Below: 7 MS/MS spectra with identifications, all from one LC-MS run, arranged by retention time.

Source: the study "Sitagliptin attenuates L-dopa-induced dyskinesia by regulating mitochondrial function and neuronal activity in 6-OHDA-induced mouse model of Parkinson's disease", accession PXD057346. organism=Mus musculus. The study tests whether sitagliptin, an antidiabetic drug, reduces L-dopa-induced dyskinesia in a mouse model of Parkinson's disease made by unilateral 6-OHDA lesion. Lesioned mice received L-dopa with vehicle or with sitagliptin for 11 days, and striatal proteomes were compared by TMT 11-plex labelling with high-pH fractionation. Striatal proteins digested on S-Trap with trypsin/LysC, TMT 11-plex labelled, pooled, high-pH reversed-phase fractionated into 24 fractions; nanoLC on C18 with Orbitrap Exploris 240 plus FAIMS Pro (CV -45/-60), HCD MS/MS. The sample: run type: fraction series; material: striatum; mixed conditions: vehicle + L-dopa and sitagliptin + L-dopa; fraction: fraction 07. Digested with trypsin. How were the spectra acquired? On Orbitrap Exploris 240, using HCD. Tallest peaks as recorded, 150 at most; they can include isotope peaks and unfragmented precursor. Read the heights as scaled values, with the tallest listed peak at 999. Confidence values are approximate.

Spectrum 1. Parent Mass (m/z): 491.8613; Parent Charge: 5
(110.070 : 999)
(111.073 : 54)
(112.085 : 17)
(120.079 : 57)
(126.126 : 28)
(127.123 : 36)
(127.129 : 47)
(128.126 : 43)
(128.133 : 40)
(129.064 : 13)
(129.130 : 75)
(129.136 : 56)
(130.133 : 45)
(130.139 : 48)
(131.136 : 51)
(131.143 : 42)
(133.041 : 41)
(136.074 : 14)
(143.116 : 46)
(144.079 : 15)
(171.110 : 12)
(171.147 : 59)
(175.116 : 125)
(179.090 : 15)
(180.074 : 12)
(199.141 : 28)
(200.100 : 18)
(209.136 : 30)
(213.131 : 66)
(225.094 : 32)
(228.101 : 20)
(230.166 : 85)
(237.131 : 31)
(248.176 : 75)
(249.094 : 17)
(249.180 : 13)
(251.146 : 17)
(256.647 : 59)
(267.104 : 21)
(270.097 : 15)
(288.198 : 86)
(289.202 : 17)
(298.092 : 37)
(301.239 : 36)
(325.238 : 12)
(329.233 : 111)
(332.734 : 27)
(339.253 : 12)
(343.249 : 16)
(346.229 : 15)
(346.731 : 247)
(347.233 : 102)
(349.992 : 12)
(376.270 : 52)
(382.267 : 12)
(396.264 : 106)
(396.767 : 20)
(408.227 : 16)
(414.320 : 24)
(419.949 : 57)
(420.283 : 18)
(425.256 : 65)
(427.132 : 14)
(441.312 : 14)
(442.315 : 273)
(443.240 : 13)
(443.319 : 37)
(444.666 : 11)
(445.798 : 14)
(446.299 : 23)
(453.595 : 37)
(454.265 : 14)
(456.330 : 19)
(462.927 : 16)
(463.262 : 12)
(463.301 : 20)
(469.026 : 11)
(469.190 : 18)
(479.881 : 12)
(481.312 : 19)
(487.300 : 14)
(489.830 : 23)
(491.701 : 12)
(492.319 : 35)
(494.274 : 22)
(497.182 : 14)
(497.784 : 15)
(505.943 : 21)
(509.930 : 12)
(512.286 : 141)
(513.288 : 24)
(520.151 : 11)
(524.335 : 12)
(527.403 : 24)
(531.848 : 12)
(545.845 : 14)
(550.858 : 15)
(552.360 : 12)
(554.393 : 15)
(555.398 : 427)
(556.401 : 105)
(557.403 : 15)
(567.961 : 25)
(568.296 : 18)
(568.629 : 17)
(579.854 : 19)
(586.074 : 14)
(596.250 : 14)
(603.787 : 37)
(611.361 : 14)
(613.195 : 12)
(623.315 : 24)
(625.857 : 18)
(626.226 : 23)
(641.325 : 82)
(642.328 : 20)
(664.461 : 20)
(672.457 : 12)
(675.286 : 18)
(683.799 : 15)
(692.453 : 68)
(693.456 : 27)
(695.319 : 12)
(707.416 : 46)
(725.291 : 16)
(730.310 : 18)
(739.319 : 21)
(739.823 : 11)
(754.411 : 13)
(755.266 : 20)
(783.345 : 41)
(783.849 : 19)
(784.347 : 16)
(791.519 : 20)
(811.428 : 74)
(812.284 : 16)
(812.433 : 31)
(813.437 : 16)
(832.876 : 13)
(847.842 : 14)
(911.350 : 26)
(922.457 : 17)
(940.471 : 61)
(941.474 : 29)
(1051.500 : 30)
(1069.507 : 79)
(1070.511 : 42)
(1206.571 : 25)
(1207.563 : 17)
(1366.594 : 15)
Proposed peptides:
- [TMT6plex]-VIIHVVAQC[Carbamidomethyl]HEEGLESHLR: confident
Peak identities: 110.070 imm H; 111.073 imm H isotope; 112.085 imm R-NH3; 126.126 reporter; 127.123 reporter; 127.129 reporter; 128.126 reporter; 128.133 reporter; 129.130 reporter; 129.136 reporter; 130.133 reporter; 130.139 reporter; 131.136 reporter; 131.143 reporter; 133.041 imm C(cam); 143.116 int VA-CO; 171.110 int VA; 171.147 int VV-CO; 175.116 y1+; 199.141 int VV; 200.100 int AQ; 209.136 int HV-CO; 213.131 y3++; 225.094 int SH; 230.166 tag ion; 237.131 int HV; 249.094 int HE-H2O; 251.146 int IH; 256.647 y4++; 267.104 int HE; 270.097 int C[Carbamidomethyl]H-CO; 288.198 y2+; 289.202 y2+ isotope; 298.092 int C[Carbamidomethyl]H; 301.239 a1+; 329.233 b1+; 346.731 b4++; 347.233 b4++ isotope; 396.264 b5++; 396.767 b5++ isotope; 408.227 y3-NH3+; 414.320 a2+; 425.256 y3+; 427.132 int C[Carbamidomethyl]HE; 442.315 b2+; 443.319 b2+ isotope; 445.798 b6++; 462.927 b10+++; 463.262 b10+++ isotope; 481.312 b7++; 494.274 y4-H2O+; 497.182 int AQC[Carbamidomethyl]H; 505.943 b11+++; 512.286 y4+; 513.288 y4+ isotope; 527.403 a3+; 555.398 b3+; 556.401 b3+ isotope; 557.403 b3+ 2nd isotope; 567.961 b13+++; 568.296 b13+++ isotope; 568.629 b13+++ 2nd isotope; 603.787 y10++; 623.315 y5-H2O+; 641.325 y5+; 642.328 y5+ isotope; 664.461 a4+; 675.286 y11-NH3++; 683.799 y11++; 692.453 b4+; 693.456 b4+ isotope; 739.319 y12-NH3++; 739.823 y12-NH3++ isotope; 754.411 y6+; 783.345 y13++; 783.849 y13++ isotope; 784.347 y13++ 2nd isotope; 791.519 b5+; 811.428 y7+; 812.433 y7+ isotope; 813.437 y7+ 2nd isotope; 832.876 y14++; 922.457 y8-H2O+; 940.471 y8+; 941.474 y8+ isotope; 1051.500 y9-H2O+; 1069.507 y9+; 1070.511 y9+ isotope; 1206.571 y10+; 1366.594 y11+

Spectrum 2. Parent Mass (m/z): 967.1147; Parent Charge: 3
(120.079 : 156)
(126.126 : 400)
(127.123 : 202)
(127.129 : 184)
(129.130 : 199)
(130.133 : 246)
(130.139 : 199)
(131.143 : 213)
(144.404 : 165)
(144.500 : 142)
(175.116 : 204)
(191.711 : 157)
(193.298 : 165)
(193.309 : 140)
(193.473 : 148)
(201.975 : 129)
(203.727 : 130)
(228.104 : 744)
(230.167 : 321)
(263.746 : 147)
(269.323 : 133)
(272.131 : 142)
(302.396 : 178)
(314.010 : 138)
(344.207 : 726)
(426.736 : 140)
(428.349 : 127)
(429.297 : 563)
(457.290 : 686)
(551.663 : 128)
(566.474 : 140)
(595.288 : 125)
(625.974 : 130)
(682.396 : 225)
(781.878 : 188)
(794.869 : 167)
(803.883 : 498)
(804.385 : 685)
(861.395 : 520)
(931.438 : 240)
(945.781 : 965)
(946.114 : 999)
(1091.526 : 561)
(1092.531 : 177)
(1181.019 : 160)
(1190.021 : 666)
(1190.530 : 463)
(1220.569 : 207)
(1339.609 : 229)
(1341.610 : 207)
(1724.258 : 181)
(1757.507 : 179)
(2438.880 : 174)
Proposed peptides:
- [TMT6plex]-NIPQM[Oxidation]SFDDTEREPEQTFSLNR: fairly confident
Peak identities: 120.079 imm F; 126.126 reporter; 127.123 reporter; 127.129 reporter; 129.130 reporter; 130.133 reporter; 130.139 reporter; 131.143 reporter; 175.116 y1+; 230.167 tag ion; 272.131 y2-NH3+; 344.207 b1+; 429.297 a2+; 457.290 b2+; 682.396 b4+; 794.869 y13-H2O++; 803.883 y13++; 804.385 y13++ isotope; 861.395 y14++; 945.781 precursor-CH4SO+++; 946.114 precursor-CH4SO+++ isotope; 1091.526 y9+; 1092.531 y9+ isotope; 1220.569 y10+

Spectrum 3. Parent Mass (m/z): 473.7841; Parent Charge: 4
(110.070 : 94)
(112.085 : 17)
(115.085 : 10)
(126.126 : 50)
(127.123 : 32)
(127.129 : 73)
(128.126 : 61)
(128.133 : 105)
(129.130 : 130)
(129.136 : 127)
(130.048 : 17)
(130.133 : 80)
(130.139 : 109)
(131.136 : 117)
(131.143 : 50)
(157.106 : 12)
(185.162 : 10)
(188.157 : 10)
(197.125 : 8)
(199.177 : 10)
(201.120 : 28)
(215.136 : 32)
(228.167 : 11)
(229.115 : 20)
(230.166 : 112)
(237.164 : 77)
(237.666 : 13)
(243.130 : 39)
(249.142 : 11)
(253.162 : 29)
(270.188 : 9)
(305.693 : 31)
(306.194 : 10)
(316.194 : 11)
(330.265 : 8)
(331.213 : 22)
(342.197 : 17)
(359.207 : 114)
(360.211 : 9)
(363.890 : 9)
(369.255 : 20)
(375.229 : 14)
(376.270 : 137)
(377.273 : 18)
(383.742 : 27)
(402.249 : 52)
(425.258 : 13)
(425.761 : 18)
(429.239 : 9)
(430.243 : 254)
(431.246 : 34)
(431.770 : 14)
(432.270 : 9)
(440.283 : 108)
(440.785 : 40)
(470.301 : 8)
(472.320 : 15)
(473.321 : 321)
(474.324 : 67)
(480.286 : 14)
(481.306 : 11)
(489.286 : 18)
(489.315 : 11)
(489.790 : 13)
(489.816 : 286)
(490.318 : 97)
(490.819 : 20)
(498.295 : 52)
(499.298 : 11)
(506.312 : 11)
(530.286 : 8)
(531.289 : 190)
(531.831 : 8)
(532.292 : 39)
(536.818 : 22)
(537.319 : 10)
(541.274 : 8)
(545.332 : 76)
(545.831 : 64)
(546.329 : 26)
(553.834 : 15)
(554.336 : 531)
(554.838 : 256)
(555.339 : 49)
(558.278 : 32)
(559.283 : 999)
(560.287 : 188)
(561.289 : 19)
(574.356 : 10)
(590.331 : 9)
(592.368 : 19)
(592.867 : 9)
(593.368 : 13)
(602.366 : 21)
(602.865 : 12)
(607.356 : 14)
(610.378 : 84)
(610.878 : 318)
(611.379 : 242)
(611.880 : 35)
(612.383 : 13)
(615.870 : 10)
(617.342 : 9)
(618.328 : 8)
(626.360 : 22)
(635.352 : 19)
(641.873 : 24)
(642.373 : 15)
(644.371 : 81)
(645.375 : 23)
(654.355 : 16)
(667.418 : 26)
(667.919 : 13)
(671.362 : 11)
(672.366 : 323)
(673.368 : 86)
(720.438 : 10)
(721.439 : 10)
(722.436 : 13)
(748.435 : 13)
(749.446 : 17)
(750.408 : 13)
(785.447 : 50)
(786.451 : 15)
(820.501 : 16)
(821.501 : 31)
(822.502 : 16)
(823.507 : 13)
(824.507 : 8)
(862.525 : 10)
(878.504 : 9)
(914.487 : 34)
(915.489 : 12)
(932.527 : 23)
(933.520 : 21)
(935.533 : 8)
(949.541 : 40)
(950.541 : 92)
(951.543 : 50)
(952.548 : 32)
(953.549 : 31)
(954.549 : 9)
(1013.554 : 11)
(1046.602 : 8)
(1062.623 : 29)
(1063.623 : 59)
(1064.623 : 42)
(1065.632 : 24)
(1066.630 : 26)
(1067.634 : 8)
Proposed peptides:
- [TMT6plex]-EAEILEVLRHPK[TMT6plex]: confident
Peak identities: 110.070 imm H; 112.085 imm R-NH3; 126.126 reporter; 127.123 reporter; 127.129 reporter; 128.126 reporter; 128.133 reporter; 129.130 reporter; 129.136 reporter; 130.133 reporter; 130.139 reporter; 131.136 reporter; 131.143 reporter; 201.120 int EV-CO; 215.136 int EI-CO; 229.115 int EV; 230.166 tag ion; 237.164 y2++; 237.666 y2++ isotope; 243.130 int EI; 270.188 int LR; 305.693 y3++; 306.194 y3++ isotope; 331.213 a1+; 342.197 int LEV; 359.207 b1+; 360.211 b1+ isotope; 369.255 int VLR; 375.229 y4-NH3++; 376.270 y1+; 377.273 y1+ isotope; 383.742 y4++; 402.249 a2+; 430.243 b2+; 431.246 b2+ isotope; 431.770 y5-NH3++; 432.270 y5-NH3++ isotope; 440.283 y5++; 440.785 y5++ isotope; 481.306 y6-NH3++; 489.816 y6++; 490.318 y6++ isotope; 490.819 y6++ 2nd isotope; 498.295 int EVLR; 499.298 int EVLR isotope; 506.312 int VLRH; 531.289 a3+; 532.292 a3+ isotope; 541.274 b3-H2O+; 545.332 y7-H2O++; 545.831 y7-H2O++ isotope; 546.329 y7-H2O++ 2nd isotope; 554.336 y7++; 554.838 y7++ isotope; 555.339 y7++ 2nd isotope; 559.283 b3+; 560.287 b3+ isotope; 561.289 b3+ 2nd isotope; 592.368 y3-H2O+; 593.368 y3-H2O+ isotope; 602.366 y8-NH3++; 602.865 y8-NH3++ isotope; 610.378 y3+; 610.878 y8++; 611.379 y8++ isotope; 611.880 y8++ 2nd isotope; 612.383 y8++ 3rd isotope; 641.873 b9++; 642.373 b9++ isotope; 644.371 a4+; 645.375 a4+ isotope; 654.355 b4-H2O+; 667.418 y9++; 667.919 y9++ isotope; 672.366 b4+; 673.368 b4+ isotope; 749.446 y4-NH3+; 750.408 b11-NH3++; 785.447 b5+; 786.451 b5+ isotope; 862.525 y5-NH3+; 914.487 b6+; 915.489 b6+ isotope; 1013.554 b7+

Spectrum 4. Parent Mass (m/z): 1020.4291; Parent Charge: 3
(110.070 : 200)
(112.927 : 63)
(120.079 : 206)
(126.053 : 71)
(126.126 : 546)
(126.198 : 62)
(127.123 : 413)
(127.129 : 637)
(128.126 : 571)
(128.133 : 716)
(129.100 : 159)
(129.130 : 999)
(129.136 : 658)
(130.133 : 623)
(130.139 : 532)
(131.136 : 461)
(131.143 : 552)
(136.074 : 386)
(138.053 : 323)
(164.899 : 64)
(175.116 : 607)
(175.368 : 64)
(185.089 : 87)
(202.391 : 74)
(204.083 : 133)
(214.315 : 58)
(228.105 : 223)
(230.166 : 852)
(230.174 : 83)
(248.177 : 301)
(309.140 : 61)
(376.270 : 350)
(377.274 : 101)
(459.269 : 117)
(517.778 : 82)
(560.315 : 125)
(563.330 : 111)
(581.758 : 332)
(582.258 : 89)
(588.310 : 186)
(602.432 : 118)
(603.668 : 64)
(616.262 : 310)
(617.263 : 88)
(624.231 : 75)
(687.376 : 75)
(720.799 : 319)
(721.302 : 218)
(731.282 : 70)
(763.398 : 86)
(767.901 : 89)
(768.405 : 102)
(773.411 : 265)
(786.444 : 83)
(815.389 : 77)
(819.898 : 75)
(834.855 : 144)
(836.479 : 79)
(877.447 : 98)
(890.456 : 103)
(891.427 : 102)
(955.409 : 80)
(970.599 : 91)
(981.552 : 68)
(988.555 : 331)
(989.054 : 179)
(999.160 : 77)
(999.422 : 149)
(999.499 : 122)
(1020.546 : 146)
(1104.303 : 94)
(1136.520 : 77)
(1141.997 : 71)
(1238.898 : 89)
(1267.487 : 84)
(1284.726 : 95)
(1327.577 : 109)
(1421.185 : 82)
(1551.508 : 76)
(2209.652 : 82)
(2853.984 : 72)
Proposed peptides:
- [TMT6plex]-SAAEM[Oxidation]YGSSFDLDYDFQRDYYDR: fairly confident
Peak identities: 120.079 imm F; 126.126 reporter; 127.123 reporter; 127.129 reporter; 128.126 reporter; 128.133 reporter; 129.130 reporter; 129.136 reporter; 130.133 reporter; 130.139 reporter; 131.136 reporter; 131.143 reporter; 136.074 imm Y; 175.116 y1+; 230.166 tag ion; 459.269 b3+; 560.315 a4+; 581.758 y8++; 582.258 y8++ isotope; 588.310 b4+; 616.262 y4+; 617.263 y4+ isotope; 720.799 y10++; 721.302 y10++ isotope; 731.282 y5+; 834.855 y12++; 891.427 b7-CH4SO+; 1327.577 b11-CH4SO+

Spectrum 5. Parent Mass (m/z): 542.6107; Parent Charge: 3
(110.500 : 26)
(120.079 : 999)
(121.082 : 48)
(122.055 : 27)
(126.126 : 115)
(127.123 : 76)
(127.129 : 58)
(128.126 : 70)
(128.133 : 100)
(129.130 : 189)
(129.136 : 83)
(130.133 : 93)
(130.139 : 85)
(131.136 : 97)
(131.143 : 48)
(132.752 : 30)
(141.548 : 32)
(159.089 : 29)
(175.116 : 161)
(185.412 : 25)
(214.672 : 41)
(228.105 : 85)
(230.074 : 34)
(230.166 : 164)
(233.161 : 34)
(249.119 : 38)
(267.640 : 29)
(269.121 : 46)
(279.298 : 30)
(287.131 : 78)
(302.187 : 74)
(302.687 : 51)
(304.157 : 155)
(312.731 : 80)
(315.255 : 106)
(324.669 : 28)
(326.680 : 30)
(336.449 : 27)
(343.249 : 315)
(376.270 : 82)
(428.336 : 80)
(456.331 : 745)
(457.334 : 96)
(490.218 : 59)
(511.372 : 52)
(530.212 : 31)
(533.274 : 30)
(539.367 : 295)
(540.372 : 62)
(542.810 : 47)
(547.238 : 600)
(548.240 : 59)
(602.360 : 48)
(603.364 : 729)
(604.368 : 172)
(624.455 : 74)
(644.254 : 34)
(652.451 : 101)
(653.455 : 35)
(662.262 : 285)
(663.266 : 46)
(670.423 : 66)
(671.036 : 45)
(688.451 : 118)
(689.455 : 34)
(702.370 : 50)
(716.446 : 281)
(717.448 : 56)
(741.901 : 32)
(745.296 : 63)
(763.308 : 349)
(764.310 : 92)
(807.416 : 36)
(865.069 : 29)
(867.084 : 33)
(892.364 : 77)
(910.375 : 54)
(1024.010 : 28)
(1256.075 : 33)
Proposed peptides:
- [TMT6plex]-IIM[Oxidation]LFTDGGEER: confident
Peak identities: 120.079 imm F; 121.082 imm F isotope; 126.126 reporter; 127.123 reporter; 127.129 reporter; 128.126 reporter; 128.133 reporter; 129.130 reporter; 129.136 reporter; 130.133 reporter; 130.139 reporter; 131.136 reporter; 131.143 reporter; 175.116 y1+; 230.074 int DGG; 230.166 tag ion; 249.119 int FT; 287.131 y2-NH3+; 304.157 y2+; 315.255 a1+; 343.249 b1+; 428.336 a2+; 456.331 b2+; 457.334 b2+ isotope; 490.218 y4+; 530.212 y5-NH3+; 539.367 b3-CH4SO+; 540.372 b3-CH4SO+ isotope; 547.238 y5+; 548.240 y5+ isotope; 603.364 b3+; 604.368 b3+ isotope; 644.254 y6-H2O+; 652.451 b4-CH4SO+; 653.455 b4-CH4SO+ isotope; 662.262 y6+; 663.266 y6+ isotope; 688.451 a4+; 689.455 a4+ isotope; 716.446 b4+; 717.448 b4+ isotope; 745.296 y7-H2O+; 763.308 y7+; 764.310 y7+ isotope; 892.364 y8-H2O+; 910.375 y8+

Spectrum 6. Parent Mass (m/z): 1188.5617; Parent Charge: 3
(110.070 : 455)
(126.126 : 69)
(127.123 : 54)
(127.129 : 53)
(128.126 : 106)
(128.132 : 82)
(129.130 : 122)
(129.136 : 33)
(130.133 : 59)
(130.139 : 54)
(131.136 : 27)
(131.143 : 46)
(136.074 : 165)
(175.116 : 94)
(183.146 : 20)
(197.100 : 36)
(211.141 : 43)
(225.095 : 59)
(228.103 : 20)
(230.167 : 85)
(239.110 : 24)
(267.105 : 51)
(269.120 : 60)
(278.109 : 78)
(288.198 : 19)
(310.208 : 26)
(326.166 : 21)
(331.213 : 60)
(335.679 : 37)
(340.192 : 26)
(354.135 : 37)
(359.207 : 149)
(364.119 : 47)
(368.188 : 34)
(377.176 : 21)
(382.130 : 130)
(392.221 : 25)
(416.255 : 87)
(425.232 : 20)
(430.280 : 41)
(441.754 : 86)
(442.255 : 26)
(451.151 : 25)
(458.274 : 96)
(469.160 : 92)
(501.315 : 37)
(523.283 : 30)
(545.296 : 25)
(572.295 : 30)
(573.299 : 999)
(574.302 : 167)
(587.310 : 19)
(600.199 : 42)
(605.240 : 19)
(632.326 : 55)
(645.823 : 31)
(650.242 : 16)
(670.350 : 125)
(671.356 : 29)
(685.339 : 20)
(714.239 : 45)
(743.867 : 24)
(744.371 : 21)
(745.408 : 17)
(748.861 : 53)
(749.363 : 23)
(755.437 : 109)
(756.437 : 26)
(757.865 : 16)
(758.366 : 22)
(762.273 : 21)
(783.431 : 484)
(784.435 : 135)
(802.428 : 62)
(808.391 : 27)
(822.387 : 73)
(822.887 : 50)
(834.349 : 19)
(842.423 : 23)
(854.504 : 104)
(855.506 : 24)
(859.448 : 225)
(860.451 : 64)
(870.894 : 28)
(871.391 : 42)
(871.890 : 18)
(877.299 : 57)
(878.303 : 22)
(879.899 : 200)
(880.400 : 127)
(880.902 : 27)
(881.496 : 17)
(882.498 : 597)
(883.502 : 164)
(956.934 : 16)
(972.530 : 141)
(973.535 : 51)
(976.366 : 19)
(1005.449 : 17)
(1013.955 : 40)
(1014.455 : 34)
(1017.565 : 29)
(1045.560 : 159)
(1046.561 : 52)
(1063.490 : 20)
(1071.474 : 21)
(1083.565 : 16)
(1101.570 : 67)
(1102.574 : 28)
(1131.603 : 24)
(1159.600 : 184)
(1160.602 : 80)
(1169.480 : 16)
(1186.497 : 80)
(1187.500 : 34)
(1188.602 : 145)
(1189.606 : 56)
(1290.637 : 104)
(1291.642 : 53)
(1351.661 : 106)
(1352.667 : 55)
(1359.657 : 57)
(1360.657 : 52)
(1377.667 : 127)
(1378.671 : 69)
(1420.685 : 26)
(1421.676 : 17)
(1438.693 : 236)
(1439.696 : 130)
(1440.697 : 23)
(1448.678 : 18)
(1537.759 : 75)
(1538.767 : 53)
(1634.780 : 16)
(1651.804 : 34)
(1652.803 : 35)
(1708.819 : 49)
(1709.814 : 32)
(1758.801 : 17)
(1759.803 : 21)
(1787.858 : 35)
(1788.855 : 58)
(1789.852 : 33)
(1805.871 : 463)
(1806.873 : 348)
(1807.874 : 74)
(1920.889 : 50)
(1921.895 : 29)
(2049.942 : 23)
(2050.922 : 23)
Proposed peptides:
- [TMT6plex]-EVDPLVYNMSHEDPGNVSYSEIGGLSEQIR: confident
Peak identities: 110.070 imm H; 126.126 reporter; 127.123 reporter; 127.129 reporter; 128.126 reporter; 128.132 reporter; 129.130 reporter; 129.136 reporter; 130.133 reporter; 130.139 reporter; 131.136 reporter; 131.143 reporter; 136.074 imm Y; 175.116 y1+; 183.146 int PL-CO; 197.100 int SH-CO; 211.141 int PL; 225.095 int SH; 230.167 tag ion; 239.110 int HE-CO; 267.105 int HE; 269.120 int PGN; 278.109 int YN; 288.198 y2+; 310.208 int PLV; 326.166 int DPL; 331.213 a1+; 354.135 int SHE; 359.207 b1+; 364.119 int HED-H2O; 368.188 int PGNV; 377.176 int VYN; 382.130 int HED; 416.255 y3+; 425.232 int VDPL; 430.280 a2+; 458.274 b2+; 469.160 int SHED; 545.296 y4+; 573.299 b3+; 574.302 b3+ isotope; 587.310 int PLVYN; 632.326 y5+; 670.350 b4+; 671.356 b4+ isotope; 745.408 y6+; 748.861 b11-H2O++; 749.363 b11-H2O++ isotope; 755.437 a5+; 756.437 a5+ isotope; 757.865 b11++; 758.366 b11++ isotope; 783.431 b5+; 784.435 b5+ isotope; 802.428 y7+; 822.387 b12++; 822.887 b12++ isotope; 842.423 y8-NH3+; 854.504 a6+; 855.506 a6+ isotope; 859.448 y8+; 860.451 y8+ isotope; 870.894 b13-H2O++; 871.391 b13-NH3++; 871.890 b13-NH3++ isotope; 879.899 b13++; 880.400 b13++ isotope; 880.902 b13++ 2nd isotope; 882.498 b6+; 883.502 b6+ isotope; 956.934 b15++; 972.530 y9+; 973.535 y9+ isotope; 1005.449 b16-NH3++; 1013.955 b16++; 1014.455 b16++ isotope; 1017.565 a7+; 1045.560 b7+; 1046.561 b7+ isotope; 1063.490 b17++; 1083.565 y10-H2O+; 1101.570 y10+; 1102.574 y10+ isotope; 1131.603 a8+; 1159.600 b8+; 1160.602 b8+ isotope; 1290.637 b9+; 1291.642 b9+ isotope; 1351.661 y12+; 1352.667 y12+ isotope; 1359.657 b10-H2O+; 1360.657 b10-H2O+ isotope; 1377.667 b10+; 1378.671 b10+ isotope; 1420.685 y13-H2O+; 1438.693 y13+; 1439.696 y13+ isotope; 1440.697 y13+ 2nd isotope; 1537.759 y14+; 1538.767 y14+ isotope; 1634.780 y15-NH3+; 1651.804 y15+; 1652.803 y15+ isotope; 1708.819 y16+; 1709.814 y16+ isotope; 1758.801 b13+; 1759.803 b13+ isotope; 1787.858 y17-H2O+; 1788.855 y17-NH3+; 1789.852 y17-NH3+ isotope; 1805.871 y17+; 1806.873 y17+ isotope; 1807.874 y17+ 2nd isotope; 1920.889 y18+; 1921.895 y18+ isotope; 2049.942 y19+

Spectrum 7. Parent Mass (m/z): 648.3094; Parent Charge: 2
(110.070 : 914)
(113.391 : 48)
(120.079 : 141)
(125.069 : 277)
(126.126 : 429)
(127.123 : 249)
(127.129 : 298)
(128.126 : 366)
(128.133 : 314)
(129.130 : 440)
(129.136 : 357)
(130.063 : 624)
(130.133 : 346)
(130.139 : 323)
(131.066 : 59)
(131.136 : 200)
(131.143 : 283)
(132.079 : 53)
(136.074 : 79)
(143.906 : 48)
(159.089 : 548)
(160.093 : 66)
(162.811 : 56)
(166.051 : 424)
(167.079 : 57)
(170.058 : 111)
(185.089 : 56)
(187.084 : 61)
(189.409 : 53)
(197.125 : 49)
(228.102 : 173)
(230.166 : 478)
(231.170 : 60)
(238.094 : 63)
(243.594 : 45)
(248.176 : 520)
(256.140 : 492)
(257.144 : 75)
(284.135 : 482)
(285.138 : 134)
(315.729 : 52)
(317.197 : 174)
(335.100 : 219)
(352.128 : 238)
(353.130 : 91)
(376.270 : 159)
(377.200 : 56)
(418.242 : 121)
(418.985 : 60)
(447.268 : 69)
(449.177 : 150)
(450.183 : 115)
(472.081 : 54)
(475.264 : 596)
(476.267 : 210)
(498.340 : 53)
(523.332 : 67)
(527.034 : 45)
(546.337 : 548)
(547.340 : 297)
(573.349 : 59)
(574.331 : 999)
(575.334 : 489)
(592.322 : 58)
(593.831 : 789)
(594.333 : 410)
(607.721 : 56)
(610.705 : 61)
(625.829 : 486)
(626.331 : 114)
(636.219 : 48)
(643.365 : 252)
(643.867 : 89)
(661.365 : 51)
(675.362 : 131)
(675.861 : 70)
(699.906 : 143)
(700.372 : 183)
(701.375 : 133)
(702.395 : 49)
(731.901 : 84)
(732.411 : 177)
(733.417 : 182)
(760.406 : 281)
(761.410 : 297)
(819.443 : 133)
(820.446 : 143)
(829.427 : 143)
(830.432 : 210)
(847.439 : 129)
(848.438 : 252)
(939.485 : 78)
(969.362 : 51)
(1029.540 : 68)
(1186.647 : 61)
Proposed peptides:
- [TMT6plex]-STGVWSPWM[Oxidation]: confident
Peak identities: 126.126 reporter; 127.123 reporter; 127.129 reporter; 128.126 reporter; 128.133 reporter; 129.130 reporter; 129.136 reporter; 130.133 reporter; 130.139 reporter; 131.136 reporter; 131.143 reporter; 159.089 imm W; 160.093 imm W isotope; 166.051 y1+; 230.166 tag ion; 231.170 tag ion isotope; 317.197 b1+; 352.128 y2+; 353.130 y2+ isotope; 418.242 b2+; 447.268 a3+; 449.177 y3+; 475.264 b3+; 476.267 b3+ isotope; 546.337 a4+; 547.340 a4+ isotope; 574.331 b4+; 575.334 b4+ isotope; 732.411 a5+; 760.406 b5+; 819.443 a6+; 829.427 b6-H2O+; 847.439 b6+